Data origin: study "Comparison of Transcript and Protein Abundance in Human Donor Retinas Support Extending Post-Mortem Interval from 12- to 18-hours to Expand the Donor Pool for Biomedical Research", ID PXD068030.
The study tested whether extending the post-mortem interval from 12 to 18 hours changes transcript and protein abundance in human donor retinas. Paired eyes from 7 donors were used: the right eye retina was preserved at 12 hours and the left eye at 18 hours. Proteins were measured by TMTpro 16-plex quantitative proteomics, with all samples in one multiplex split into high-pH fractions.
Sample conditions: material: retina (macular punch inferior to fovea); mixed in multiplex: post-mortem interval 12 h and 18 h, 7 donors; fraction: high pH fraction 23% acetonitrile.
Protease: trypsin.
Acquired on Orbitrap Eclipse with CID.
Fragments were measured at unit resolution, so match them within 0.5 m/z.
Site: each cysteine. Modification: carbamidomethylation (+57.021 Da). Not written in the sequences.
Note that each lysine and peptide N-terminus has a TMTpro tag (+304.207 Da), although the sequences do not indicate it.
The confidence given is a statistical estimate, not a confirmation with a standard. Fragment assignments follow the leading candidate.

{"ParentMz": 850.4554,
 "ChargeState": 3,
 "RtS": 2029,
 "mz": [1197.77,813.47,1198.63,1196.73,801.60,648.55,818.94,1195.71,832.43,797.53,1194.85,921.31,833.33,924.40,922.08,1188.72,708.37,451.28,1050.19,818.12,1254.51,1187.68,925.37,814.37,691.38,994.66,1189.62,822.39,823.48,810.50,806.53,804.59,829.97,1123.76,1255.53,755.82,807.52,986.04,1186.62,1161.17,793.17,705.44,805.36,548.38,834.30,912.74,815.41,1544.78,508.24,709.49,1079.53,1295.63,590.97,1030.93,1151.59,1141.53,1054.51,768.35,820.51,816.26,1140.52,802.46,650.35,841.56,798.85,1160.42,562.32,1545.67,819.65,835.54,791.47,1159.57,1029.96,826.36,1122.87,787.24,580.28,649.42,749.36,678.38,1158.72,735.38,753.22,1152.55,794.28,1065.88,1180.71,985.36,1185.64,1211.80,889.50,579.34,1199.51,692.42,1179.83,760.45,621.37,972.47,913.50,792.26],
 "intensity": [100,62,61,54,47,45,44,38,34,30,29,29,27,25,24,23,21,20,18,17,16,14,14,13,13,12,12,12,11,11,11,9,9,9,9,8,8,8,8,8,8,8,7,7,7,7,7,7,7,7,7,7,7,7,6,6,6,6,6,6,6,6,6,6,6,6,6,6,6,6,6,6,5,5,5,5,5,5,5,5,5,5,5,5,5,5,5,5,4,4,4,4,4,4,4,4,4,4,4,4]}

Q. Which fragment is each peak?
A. 451.28 y1, 580.28 y2, 648.55 b7²⁺, 691.38 y3-NH3, 692.42 y3-NH3 isotope, 705.44 b8²⁺, 708.37 y3, 709.49 y3 isotope, 755.82 b9²⁺, 804.59 b10-H2O²⁺, 813.47 b10²⁺, 921.31 b12²⁺, 924.40 y5, 925.37 y5 isotope, 994.66 y12²⁺, 1029.96 y13²⁺, 1050.19 b14²⁺, 1079.53 y14²⁺, 1140.52 y7, 1180.71 b6, 1254.51 y8, 1255.53 y8 isotope, 1295.63 b7

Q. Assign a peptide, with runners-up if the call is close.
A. SVAGKEDNTDTDQEK (firm, 99%)

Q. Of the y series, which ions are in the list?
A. y1, y2, y3, y5, y7, y8, y12, y13 and y14.

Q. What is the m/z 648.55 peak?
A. m/z 648.55 is identified as b7²⁺, representing the first 7 residues (SVAGKED), charge 2+.